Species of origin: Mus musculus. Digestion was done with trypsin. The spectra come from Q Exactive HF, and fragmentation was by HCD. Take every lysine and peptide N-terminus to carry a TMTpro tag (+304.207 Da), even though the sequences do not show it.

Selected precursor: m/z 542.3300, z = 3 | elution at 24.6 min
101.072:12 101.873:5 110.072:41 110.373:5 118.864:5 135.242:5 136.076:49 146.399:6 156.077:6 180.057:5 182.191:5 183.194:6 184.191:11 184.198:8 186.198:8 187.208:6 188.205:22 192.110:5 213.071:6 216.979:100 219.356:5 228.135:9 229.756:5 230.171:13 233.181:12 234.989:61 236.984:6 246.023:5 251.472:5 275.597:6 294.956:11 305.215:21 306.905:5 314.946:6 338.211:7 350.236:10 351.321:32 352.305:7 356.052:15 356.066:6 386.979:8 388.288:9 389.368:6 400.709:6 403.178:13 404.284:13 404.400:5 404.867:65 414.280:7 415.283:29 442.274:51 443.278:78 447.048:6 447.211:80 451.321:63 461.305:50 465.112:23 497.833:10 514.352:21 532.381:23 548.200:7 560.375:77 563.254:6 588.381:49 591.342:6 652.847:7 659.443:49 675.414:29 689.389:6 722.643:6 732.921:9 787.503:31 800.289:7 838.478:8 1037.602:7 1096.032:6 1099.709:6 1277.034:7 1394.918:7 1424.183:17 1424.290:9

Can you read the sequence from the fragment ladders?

The precursor sits at m/z 542.3300 with charge 3+, so the neutral mass is 1623.968 Da.

The y ions, taken from the C-terminus, build up from water plus a proton (19.018):
y1 451.321: +432.303 = K(+304.21)
y2 588.381: +137.060 = H
y3 675.414: +87.033 = S
y4 838.478: +163.064 = Y
End of the y ladder to MH+: 786.50 = an unresolved gap

b series, read from the N-terminus, starting from a proton (1.007):
b1 404.284: +403.277 = V with the terminal +304.21
b2 461.305: +57.021 = G
b3 560.375: +99.070 = V
b4 659.443: +99.068 = V
b5 787.503: +128.060 = Q
b7 1037.602: +250.099 = a gap that may be S + Y (this step gives no order)
Gap between the last b ion and the whole peptide (MH+, less water): 569.36 = a gap that may be H + K(+304.21) (this step gives no order)

The sequence assigned to this spectrum is VGVVQYSHK, and its computed mass is 1623.959 Da.

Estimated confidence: 99%
Fragment ions: b3 560.375; y1 451.321; b2 461.305; Imm-Y 136.076; y2 588.381; b4 659.443; Imm-H 110.072; b5 787.503; y3 675.414; a3 532.381; tag ion 305.215; b1 404.284; Imm-Q 101.072; y4 838.478; y3^2+ 338.211; b7 1037.602